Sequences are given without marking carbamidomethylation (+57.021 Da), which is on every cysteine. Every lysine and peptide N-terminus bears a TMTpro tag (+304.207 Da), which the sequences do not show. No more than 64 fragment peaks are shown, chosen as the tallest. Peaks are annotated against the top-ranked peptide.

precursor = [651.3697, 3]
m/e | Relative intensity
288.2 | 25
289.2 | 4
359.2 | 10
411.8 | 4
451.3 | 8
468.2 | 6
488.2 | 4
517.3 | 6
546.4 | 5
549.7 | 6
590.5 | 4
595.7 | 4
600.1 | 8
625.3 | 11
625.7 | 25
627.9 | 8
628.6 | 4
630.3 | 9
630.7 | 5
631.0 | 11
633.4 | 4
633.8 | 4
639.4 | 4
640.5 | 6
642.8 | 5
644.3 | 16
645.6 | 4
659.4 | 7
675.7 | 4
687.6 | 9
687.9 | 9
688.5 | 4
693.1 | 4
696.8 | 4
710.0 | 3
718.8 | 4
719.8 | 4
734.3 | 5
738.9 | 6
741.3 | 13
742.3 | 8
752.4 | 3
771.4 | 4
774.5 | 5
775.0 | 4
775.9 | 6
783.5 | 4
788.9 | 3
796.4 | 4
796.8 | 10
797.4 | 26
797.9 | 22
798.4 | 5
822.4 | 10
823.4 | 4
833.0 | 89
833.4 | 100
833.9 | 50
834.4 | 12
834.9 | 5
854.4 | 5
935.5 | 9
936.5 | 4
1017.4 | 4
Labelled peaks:
y(2) 288.2
y(4) 517.3
b(2) 546.4
b(3) 659.4
y(6) 741.3
b(4) 822.4
b(4) isotope 823.4
b(11)^2 833.4
y(7) 854.4
b(5) 935.5
b(5) isotope 936.5
y(8) 1017.4
Best match: QLIYLYLSHNDIR
Confidence in the match: near certain
PTMs: only the fixed ones; Precursor mass error: +1.1 ppm; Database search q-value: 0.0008; Species: Macaca mulatta; Order not fixed by the main ion series: Q1-L2, S8-H9, N10-D11, I12-R13

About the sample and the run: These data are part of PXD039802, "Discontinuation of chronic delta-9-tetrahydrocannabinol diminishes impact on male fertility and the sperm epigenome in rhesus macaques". The sample derives from Macaca mulatta. Sample details: run type: fraction series; material: seminal fluid; mixed conditions: pre-THC, moderate THC, heavy THC and post-discontinuation samples plus pooled reference. The protease used was trypsin. Acquisition was done on Orbitrap Fusion. MS2 resolution: low (0.5 m/z tolerance).